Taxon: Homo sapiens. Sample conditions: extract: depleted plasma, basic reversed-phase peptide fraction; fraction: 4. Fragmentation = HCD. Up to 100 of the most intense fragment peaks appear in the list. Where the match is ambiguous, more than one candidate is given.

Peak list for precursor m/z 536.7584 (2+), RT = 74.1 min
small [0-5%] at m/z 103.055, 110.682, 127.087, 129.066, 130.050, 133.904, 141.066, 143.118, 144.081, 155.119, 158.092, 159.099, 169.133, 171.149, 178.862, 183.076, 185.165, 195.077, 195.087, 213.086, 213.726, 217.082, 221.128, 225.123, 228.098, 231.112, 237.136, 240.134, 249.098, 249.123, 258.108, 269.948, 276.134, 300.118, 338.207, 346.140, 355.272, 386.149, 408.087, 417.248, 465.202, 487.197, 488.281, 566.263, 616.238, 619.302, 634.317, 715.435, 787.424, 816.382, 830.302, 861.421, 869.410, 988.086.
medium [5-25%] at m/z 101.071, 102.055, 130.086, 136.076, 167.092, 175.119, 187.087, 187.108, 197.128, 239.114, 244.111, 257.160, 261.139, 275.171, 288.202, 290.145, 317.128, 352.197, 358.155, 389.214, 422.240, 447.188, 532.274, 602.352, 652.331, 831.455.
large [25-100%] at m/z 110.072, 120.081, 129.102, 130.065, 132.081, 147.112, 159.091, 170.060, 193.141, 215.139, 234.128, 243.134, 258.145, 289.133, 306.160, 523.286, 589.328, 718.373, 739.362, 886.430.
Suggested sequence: WFSETFQK, probability 0.99
Modifications: none
Chemical formula: C52H69N11O14
Precursor mass error: -0.3 ppm
Precursor neutral mass: 1071.502 Da
Stretches of unproven order: none
Fragment ions: 101.07 = immonium Q; 102.06 = immonium E; 120.08 = immonium F; 129.10 = y1-H2O; 130.09 = y1-NH3; 147.11 = y1; 159.09 = immonium W; 257.16 = y2-H2O; 258.15 = y2-NH3; 275.17 = y2; 306.16 = a2; 422.24 = y3; 523.29 = y4; 634.32 = y5-H2O; 652.33 = y5; 739.36 = y6; 869.41 = y7-NH3; 886.43 = y7